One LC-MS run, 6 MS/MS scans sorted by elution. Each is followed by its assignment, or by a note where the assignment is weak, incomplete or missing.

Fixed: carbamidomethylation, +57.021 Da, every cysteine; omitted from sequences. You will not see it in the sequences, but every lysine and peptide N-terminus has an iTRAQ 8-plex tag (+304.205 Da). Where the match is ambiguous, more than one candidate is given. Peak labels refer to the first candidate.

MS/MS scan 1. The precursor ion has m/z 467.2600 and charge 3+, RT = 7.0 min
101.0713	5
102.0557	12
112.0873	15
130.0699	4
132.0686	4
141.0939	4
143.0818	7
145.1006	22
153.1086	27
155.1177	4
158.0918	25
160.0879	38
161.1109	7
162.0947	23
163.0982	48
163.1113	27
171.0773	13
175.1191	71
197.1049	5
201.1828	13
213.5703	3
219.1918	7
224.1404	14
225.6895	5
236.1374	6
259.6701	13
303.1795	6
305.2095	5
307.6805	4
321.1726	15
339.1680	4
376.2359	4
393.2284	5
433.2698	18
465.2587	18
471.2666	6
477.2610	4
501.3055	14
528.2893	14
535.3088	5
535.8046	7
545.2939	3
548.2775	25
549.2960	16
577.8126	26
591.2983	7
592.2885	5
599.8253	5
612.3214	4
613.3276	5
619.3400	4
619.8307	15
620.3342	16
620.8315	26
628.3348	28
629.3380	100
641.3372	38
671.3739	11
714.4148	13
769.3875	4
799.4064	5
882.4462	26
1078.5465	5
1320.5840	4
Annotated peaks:
175.1191 → y1 +R
303.1795 → y3 +GA
471.2666 → y5 +PA
236.1374 → y5^2
528.2893 → y6 +G
641.3372 → y7 +P[Oxidation]
321.1726 → y7^2
769.3875 → y9 +GA
882.4462 → y10 +P[Oxidation]
259.6701 → b2^2 +GR
465.2587 → b7^2
549.2960 → b9^2 +PA
577.8126 → b10^2 +G
613.3276 → b11^2 +A
158.0918 → y1-17
501.3055 → b2-17
307.6805 → b3-17^2
671.3739 → b4-17
339.1680 → internal-AP[Oxidation]GP
112.0873 → imm R-17
Candidate: GRP[Oxidation]GAP[Oxidation]GPAGAR
Reliability: 90%
Other candidates: none
Modifications: oxidation on P3 and oxidation on P6
Error: -3.8 ppm
Backbone bonds with an ion: 8 of 11
Source protein: Collagen alpha-1(I) chain (COL1A1, P02452)
Observed mass: 1398.758 Da

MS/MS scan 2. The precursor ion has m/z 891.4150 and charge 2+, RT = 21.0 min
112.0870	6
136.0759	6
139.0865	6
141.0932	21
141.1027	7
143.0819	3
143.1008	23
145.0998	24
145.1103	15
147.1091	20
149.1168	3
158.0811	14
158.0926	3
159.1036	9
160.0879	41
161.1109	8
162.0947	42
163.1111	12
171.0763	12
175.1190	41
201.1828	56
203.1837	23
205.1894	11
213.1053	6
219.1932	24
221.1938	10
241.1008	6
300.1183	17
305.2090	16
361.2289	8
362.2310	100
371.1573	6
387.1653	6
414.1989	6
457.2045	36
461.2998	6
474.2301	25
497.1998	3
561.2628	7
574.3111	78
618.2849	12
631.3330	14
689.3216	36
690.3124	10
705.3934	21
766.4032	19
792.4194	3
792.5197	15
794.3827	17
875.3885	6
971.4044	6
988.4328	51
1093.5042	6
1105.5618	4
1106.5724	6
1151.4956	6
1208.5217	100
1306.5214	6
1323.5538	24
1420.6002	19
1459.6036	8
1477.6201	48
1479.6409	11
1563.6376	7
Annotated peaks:
175.1190 → y1 +R
474.2301 → y4 +P[Oxidation]GE
561.2628 → y5 +S
618.2849 → y6 +G
689.3216 → y7 +A
875.3885 → y9 +GE
988.4328 → y10 +P[Oxidation]
1151.4956 → y11 +Y
1208.5217 → y12 +G
1323.5538 → y13 +D
1420.6002 → y14 +P
362.2310 → b1 +G
574.3111 → b3 +PD
631.3330 → b4 +G
1093.5042 → b8
158.0926 → y1-17
457.2045 → y4-17
971.4044 → y10-17
1306.5214 → y13-17
143.0819 → internal-P[Oxidation]G-28
171.0763 → internal-P[Oxidation]G
300.1183 → internal-P[Oxidation]GE
371.1573 → internal-P[Oxidation]GEA
112.0870 → imm R-17
136.0759 → imm Y
Candidate: GPDGYP[Oxidation]GEAGSP[Oxidation]GER
Reliability: 75%
Other candidates: something unlisted, 25%
Observed mass: 1780.815 Da

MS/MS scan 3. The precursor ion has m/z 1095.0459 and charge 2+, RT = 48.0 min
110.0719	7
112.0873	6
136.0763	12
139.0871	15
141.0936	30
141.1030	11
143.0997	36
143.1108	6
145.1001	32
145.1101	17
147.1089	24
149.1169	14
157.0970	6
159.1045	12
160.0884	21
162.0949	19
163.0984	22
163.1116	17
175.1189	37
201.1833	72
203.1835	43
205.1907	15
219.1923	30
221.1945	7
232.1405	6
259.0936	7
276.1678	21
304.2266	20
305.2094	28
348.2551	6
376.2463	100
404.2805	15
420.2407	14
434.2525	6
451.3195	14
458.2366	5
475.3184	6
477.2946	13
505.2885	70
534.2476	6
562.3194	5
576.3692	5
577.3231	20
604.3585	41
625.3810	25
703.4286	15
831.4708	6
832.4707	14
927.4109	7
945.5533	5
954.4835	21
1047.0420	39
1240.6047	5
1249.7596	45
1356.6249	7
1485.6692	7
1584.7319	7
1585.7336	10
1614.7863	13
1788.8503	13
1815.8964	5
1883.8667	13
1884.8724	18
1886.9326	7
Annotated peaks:
175.1189 → y1 +R
276.1678 → y2 +T
534.2476 → y4 +EE
927.4109 → y7 +YTE
1356.6249 → y11
1485.6692 → y12 +E
1584.7319 → y13 +V
376.2463 → b1 +A
505.2885 → b2 +E
604.3585 → b3 +V
703.4286 → b4 +V
832.4707 → b5 +E
348.2551 → a1
477.2946 → a2
576.3692 → a3
112.0873 → imm R-17
136.0763 → imm Y
305.2094 → intact tag
1585.7336 → y13 13C
Candidate: AEVVETTQVYTEEETR isolated at M+1
Reliability: 99%
Other candidates: none
Modifications: only the fixed ones
Backbone bonds with an ion: 9 of 15
Source protein: Plectin (PLEC, Q15149)
Observed mass: 2188.077 Da (M+1 peak)

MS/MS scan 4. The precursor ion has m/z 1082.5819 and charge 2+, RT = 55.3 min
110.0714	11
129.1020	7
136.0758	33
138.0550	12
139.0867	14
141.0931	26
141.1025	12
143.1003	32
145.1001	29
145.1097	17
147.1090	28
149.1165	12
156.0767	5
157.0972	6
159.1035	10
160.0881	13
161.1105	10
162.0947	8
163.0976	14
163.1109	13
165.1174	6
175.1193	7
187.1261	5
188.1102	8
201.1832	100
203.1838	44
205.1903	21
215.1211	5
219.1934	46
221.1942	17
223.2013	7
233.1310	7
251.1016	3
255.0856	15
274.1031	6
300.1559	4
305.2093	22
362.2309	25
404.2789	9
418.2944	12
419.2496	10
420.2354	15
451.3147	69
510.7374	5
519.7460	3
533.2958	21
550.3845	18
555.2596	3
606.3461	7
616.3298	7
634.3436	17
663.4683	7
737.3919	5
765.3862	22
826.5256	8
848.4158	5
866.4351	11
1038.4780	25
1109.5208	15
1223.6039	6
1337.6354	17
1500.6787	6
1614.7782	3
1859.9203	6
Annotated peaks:
451.3147 → y1 +K
550.3845 → y2 +V
663.4683 → y3 +L
826.5256 → y4 +Y
362.2309 → b1 +G
419.2496 → b2 +G
533.2958 → b3 +N
634.3436 → b4 +T
765.3862 → b5 +M
866.4351 → b6 +T
1038.4780 → b8 +GD
1109.5208 → b9 +A
1337.6354 → b11 +ID
1500.6787 → b12 +Y
616.3298 → b4-18
848.4158 → b6-18
606.3461 → a4
737.3919 → a5
274.1031 → internal-TGD
300.1559 → internal-DAI
136.0758 → imm Y
305.2093 → intact tag
Candidate: GGNTMTGDAIDYLVK isolated at M+1
Reliability: 99%
Other candidates: none
Modifications: only the fixed ones
Backbone bonds with an ion: 12 of 14
Source protein: Collagen alpha-1(XII) chain (COL12A1, Q99715)
Observed mass: 2163.149 Da (M+1 peak)

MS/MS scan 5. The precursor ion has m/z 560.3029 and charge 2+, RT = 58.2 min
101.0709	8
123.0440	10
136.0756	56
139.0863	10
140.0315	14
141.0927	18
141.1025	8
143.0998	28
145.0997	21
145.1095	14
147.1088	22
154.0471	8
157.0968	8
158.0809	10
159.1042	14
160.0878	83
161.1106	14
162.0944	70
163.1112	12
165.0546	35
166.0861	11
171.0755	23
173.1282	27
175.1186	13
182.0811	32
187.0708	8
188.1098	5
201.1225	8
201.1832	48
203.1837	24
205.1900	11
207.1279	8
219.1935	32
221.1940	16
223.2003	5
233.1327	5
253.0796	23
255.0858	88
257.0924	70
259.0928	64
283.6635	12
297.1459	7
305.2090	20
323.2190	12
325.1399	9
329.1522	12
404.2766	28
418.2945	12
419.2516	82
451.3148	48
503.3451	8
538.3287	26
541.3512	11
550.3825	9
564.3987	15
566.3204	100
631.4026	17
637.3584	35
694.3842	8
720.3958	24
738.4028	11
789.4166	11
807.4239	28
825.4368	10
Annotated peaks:
182.0811 → y1 +Y
419.2516 → b1 +N
566.3204 → b2 +F
637.3584 → b3 +A
738.4028 → b4 +T
825.4368 → b5 +S
720.3958 → b4-18
807.4239 → b5-18
538.3287 → a2
136.0756 → imm Y
305.2090 → intact tag
Candidate: NFATSLY
Reliability: 98%
Other candidates: none
Modifications: only the fixed ones
Error: -0.2 ppm
Backbone bonds with an ion: 6 of 6
Source protein: Annexin A5 (ANXA5, P08758)
Observed mass: 1118.591 Da

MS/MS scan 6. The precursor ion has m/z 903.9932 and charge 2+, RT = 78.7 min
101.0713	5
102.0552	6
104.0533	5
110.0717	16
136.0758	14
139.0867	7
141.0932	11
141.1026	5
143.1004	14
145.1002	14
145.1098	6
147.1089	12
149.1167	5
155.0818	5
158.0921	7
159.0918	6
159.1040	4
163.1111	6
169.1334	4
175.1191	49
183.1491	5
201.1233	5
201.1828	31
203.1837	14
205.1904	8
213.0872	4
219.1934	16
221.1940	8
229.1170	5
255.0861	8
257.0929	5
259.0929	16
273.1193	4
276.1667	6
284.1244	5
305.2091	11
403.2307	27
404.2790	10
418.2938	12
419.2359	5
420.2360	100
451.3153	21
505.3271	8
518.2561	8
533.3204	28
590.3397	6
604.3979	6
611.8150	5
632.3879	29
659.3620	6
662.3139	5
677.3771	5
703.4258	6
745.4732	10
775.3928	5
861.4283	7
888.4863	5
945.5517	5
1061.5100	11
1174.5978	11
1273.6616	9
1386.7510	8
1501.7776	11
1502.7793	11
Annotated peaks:
175.1191 → y1 +R
403.2307 → y3 +LD
518.2561 → y4 +D
861.4283 → y7 +TLE
1061.5100 → y9 +AE
1174.5978 → y10 +I
1273.6616 → y11 +V
1386.7510 → y12 +I
420.2360 → b1 +D
533.3204 → b2 +I
632.3879 → b3 +V
745.4732 → b4 +I
945.5517 → b6 +AE
158.0921 → y1-17
273.1193 → y2-17
505.3271 → a2
604.3979 → a3
201.1233 → internal-DL-28
229.1170 → internal-DL
102.0552 → imm E
Candidate: DIVIAETLEDLDR isolated at M+1
Reliability: 99%
Other candidates: none
Modifications: only the fixed ones
Backbone bonds with an ion: 8 of 12
Source protein: Reticulocalbin-3 (RCN3, Q96D15)
Observed mass: 1805.972 Da (M+1 peak)

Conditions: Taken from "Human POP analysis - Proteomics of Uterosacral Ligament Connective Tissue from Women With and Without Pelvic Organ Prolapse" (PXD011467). Source species: Homo sapiens. Conditions of this sample: material: uterosacral ligament connective tissue. The sample was digested using trypsin. Instrument | Q Exactive.